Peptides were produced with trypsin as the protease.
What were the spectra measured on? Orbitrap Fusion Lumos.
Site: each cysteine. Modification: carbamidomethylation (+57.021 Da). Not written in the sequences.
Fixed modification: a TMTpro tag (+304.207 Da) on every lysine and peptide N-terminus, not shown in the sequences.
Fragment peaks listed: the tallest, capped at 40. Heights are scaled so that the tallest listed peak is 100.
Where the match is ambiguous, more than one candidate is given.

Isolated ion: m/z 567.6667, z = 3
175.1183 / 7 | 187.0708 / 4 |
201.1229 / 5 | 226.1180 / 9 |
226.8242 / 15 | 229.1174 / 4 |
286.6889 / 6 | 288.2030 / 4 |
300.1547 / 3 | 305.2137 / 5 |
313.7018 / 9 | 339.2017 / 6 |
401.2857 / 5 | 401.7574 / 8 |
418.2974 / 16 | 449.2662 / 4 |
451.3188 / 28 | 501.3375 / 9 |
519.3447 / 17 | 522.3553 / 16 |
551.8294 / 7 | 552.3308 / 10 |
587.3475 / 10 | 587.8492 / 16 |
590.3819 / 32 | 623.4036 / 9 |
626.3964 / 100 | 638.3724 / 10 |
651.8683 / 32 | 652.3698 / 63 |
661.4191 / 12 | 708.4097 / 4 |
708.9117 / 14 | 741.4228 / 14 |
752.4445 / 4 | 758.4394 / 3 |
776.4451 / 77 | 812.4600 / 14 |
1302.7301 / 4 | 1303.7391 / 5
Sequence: LTAADLADPQLLR
Confidence: 0.99
Modifications: only the fixed ones
Chemical formula: C69[13C]7H130N18[15N]2O23
Error: -0.6 ppm
Matched intensity: 57%
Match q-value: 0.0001
Neutral mass: 1699.978 Da
Peak assignments:
175.1183 / 7 [y1] | 187.0708 / 4 [internal-AD] |
201.1229 / 5 [internal-DL-CO] | 226.1180 / 9 [internal-PQ] |
226.8242 / 15 [?] | 229.1174 / 4 [internal-DL] |
286.6889 / 6 [?] | 288.2030 / 4 [y2] |
300.1547 / 3 [internal-ADL] | 305.2137 / 5 [tag ion] |
313.7018 / 9 [y5++] | 339.2017 / 6 [internal-PQL] |
401.2857 / 5 [y3] | 401.7574 / 8 [?] |
418.2974 / 16 [b1] | 449.2662 / 4 [?] |
451.3188 / 28 [?] | 501.3375 / 9 [b2-H2O] |
519.3447 / 17 [b2] | 522.3553 / 16 [?] |
551.8294 / 7 [?] | 552.3308 / 10 [?] |
587.3475 / 10 [?] | 587.8492 / 16 [?] |
590.3819 / 32 [b3] | 623.4036 / 9 [?] |
626.3964 / 100 [y5] | 638.3724 / 10 [?] |
651.8683 / 32 [?] | 652.3698 / 63 [?] |
661.4191 / 12 [b4] | 708.4097 / 4 [?] |
708.9117 / 14 [?] | 741.4228 / 14 [y6] |
752.4445 / 4 [?] | 758.4394 / 3 [b5-H2O] |
776.4451 / 77 [b5] | 812.4600 / 14 [y7] |
1302.7301 / 4 [?] | 1303.7391 / 5 [?]